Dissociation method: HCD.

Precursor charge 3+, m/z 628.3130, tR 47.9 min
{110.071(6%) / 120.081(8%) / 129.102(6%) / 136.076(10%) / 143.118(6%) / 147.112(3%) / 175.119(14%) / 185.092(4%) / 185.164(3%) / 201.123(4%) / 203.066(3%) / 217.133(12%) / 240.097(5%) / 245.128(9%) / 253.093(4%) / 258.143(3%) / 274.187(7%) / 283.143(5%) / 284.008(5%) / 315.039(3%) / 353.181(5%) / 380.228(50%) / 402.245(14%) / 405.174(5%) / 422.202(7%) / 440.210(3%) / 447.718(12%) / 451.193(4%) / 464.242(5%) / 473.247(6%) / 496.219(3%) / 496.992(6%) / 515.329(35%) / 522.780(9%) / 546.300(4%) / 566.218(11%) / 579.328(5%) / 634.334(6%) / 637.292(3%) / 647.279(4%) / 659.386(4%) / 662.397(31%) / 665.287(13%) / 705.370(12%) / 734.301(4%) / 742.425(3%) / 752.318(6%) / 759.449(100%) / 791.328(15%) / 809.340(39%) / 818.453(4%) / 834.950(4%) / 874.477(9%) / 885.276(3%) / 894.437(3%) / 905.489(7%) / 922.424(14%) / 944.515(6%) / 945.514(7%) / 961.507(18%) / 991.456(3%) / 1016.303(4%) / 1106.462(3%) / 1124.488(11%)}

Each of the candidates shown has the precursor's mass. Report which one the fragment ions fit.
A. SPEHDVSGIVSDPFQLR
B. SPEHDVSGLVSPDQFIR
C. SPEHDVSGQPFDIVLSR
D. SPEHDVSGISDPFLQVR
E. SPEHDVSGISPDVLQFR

SPEHDVSGISDPFLQVR, candidate D. Count of matched b and y ions: 10 for A, 10 for B, 8 for C, 18 for D and 12 for E.

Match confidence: 0.99
Matched peaks:
- y6, 759.45
- y6(2+), 380.23
- b8, 809.34
- y4, 515.33
- y5, 662.40
- y8, 961.51
- b8-H2O, 791.33
- b9, 922.42
- y1, 175.12
- y3, 402.25
- b6, 665.29
- internal-PF-CO, 217.13
- b5, 566.22
- b11, 1124.49
- y7, 874.48
- internal-PF, 245.13
- immonium F, 120.08
- y2, 274.19
- b7, 752.32
- immonium H, 110.07
- b8(2+), 405.17
- internal-IS, 201.12
- b6-H2O, 647.28
- b4, 451.19
- b7-H2O, 734.30
- b2, 185.09
- internal-HD, 253.09
- y6-NH3, 742.43
- a6, 637.29
- b11-H2O, 1106.46
- internal-SD, 203.07
- internal-SGI, 258.14